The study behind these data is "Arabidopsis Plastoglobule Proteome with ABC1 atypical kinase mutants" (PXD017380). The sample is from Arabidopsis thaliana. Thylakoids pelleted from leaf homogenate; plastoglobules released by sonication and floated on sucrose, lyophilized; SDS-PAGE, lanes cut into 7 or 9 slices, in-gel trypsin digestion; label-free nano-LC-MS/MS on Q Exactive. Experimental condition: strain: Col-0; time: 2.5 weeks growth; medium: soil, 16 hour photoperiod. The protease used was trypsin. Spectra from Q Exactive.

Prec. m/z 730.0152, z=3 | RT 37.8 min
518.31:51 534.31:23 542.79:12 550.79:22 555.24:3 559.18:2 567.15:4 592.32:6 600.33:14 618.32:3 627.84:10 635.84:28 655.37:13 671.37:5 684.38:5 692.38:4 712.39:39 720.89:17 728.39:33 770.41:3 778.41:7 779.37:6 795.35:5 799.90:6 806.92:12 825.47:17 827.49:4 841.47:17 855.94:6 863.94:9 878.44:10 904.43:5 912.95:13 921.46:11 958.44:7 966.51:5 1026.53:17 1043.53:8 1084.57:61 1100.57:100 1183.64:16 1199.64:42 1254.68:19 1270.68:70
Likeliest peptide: DEREAMEAGVGNIAIDGSEPK
Match confidence: 60%
Alternatives: anything else, 40%
Observed mass: 2187.024 Da
Peaks accounted for: 1100.57 -> y(11) | 1199.64 -> y(12) | 550.79 -> y(11)++ | 600.33 -> y(12)++